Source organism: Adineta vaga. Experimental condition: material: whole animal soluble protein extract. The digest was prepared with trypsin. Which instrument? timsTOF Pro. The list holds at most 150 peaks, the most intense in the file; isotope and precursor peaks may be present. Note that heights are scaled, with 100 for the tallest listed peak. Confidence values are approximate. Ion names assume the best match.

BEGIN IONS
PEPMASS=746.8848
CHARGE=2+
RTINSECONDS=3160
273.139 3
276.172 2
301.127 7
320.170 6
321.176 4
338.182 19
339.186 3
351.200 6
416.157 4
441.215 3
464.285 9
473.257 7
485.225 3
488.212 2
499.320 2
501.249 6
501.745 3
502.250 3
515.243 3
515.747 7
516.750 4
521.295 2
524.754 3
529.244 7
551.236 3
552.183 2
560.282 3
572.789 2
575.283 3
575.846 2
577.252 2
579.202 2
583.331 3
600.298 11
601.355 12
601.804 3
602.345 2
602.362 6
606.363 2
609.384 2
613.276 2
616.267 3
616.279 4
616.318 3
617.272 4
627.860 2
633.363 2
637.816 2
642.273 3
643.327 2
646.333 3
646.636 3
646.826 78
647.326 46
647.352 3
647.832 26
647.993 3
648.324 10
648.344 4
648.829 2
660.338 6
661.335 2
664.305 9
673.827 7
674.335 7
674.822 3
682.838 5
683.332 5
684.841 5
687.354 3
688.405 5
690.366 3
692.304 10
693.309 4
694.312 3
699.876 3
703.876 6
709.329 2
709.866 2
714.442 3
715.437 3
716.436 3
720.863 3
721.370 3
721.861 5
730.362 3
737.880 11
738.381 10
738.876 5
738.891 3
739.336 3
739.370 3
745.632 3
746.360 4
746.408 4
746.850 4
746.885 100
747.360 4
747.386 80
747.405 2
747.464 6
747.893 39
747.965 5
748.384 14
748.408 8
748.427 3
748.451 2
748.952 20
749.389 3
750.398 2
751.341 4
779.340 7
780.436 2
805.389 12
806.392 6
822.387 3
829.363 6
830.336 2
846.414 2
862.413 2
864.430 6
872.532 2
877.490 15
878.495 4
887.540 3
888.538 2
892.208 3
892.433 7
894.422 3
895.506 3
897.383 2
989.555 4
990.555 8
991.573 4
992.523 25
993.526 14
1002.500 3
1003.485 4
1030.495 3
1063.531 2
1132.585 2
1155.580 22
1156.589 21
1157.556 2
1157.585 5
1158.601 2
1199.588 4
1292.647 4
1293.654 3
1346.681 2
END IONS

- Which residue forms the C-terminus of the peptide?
  That is lysine (K).

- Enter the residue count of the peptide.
  Its length is 12 residues.

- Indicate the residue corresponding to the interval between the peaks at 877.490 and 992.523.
  The step is 115.033; aspartate (D) has residue mass 115.027 and matches it.

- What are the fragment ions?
  351.200 y3 | 464.285 y4 | 601.355 y5 | 714.442 y6 | 877.490 y7 | 992.523 y8 | 1155.580 y9 | 1292.647 y10 | 646.826 y10 2+ | 338.182 b3 | 501.249 b4 | 616.267 b5 | 779.340 b6 | 892.433 b7 | 515.243 b8 2+ | 1199.588 b10 | 600.298 b10 2+ | 1346.681 b11 | 673.827 b11 2+ | 276.172 y2-H2O | 637.816 y10-H2O 2+ | 320.170 b3-H2O | 751.341 a6 | 864.430 a7 | 737.880 p-H2O 2+ | 746.885 p 2+ | 416.157 HYD internal | 529.244 LHYD internal | 339.186 b3 isotope | 502.250 b4 isotope | 602.362 y5 isotope | 647.326 y10 2+ isotope | 647.832 y10 2+ 2nd isotope | 674.335 b11 2+ isotope | 738.381 p-H2O 2+ isotope | 738.876 p-H2O 2+ 2nd isotope | 747.386 p 2+ isotope | 747.893 p 2+ 2nd isotope | 878.495 y7 isotope | 993.526 y8 isotope | 1156.589 y9 isotope | 1157.585 y9 2nd isotope | 1293.654 y10 isotope

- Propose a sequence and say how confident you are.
  SLHYDYLHLGFK [0.99]

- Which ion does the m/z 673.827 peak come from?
  The ion observed at m/z 673.827 is b11 2+. It represents the first 11 residues (SLHYDYLHLGF), charge 2+.

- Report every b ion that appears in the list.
  b3, b4, b5, b6, b7, b8, b10 and b11.

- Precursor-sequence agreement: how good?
  Theoretical m/z 746.8828; mass error +2.7 ppm.